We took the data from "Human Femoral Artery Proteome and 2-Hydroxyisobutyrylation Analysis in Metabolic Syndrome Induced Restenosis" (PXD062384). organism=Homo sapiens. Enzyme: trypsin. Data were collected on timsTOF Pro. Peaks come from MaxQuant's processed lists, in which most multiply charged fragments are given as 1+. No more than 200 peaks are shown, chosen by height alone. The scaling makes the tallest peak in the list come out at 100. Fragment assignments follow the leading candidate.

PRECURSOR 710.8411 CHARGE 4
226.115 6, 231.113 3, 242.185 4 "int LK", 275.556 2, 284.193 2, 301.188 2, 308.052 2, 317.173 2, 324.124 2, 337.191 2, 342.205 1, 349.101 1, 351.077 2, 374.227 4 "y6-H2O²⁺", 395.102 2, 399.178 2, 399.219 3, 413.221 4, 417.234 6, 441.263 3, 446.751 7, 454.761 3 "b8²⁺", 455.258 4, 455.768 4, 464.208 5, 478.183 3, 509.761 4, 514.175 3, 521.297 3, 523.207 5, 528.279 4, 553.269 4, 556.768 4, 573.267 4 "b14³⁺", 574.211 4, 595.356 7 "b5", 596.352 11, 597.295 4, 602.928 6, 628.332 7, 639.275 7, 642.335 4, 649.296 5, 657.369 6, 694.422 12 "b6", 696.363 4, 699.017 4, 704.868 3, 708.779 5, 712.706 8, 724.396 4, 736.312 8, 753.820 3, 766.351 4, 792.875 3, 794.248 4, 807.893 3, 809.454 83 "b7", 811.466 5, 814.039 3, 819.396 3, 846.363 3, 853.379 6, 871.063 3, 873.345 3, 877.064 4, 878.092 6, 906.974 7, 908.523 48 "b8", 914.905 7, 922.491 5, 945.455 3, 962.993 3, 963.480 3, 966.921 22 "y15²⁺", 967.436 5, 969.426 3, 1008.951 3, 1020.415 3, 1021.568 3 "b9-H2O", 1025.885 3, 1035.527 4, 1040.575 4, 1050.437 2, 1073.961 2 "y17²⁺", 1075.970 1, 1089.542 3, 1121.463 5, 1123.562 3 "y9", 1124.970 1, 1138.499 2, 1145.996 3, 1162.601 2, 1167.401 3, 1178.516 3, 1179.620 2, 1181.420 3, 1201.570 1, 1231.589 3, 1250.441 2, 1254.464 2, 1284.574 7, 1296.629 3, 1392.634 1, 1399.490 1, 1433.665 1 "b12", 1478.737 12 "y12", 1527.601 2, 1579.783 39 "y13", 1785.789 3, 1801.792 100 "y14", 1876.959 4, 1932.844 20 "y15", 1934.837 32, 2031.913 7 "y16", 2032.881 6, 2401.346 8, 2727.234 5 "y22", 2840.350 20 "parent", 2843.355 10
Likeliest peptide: LVRPEVDVMC[Cysteinyl]TAFHDNEETFLKK (confidence 0.40)
Observed mass: 2839.335 Da